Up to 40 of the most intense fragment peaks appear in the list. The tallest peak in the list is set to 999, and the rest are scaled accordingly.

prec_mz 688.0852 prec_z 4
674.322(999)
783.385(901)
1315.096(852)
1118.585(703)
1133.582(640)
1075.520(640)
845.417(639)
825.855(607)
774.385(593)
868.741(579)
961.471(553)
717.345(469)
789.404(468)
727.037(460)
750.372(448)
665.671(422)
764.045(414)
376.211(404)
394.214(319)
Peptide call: no confident match

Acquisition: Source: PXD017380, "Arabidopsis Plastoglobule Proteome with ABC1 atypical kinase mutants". The specimen is from Arabidopsis thaliana. Conditions of this sample: strain: Col-0; time: 2.5 weeks growth; medium: soil, 16 hour photoperiod. Peptides were generated by digestion with trypsin. Acquisition was done on Q Exactive.